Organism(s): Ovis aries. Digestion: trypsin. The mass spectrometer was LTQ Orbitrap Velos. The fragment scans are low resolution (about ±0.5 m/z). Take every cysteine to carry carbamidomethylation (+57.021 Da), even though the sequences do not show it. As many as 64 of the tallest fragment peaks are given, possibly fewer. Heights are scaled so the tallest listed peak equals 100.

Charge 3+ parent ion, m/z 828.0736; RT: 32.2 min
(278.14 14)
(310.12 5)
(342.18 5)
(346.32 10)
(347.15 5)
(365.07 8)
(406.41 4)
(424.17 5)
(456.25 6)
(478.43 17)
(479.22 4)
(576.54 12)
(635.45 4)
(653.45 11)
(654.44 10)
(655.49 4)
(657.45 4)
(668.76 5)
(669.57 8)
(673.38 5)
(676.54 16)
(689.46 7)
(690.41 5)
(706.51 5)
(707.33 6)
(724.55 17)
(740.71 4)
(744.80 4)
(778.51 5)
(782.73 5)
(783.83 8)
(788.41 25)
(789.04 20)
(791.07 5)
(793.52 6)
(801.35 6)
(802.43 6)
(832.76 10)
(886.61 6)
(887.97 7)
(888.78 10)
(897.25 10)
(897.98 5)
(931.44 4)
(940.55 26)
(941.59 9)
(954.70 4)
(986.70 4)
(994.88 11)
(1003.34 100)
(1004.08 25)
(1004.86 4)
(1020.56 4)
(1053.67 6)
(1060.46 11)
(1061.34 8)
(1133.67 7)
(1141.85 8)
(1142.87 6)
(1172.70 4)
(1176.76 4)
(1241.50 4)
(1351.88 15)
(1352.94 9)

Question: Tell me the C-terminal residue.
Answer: Residue: lysine (K).

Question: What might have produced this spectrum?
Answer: ISYNPDEPSKPSNIESATKNYK (confidence 0.99)

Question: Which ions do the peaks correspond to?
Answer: 1003.34: y18++, 940.55: y8, 724.55: y6, 478.43: b4, 676.54: y12++, 1351.88: y12, 1060.46: y19++, 653.45: y5, 346.32: b3-H2O, 832.76: y15++, 897.25: y16++, 1352.94: y12 13C, 941.59: y8 13C, 1141.85: y20++, 783.83: y14++, 1053.67: y9, 793.52: y7-H2O, 801.35: b7-H2O, 673.38: b6-NH3, 424.17: y3, 635.45: y5-H2O, 954.70: y17++, 740.71: y13++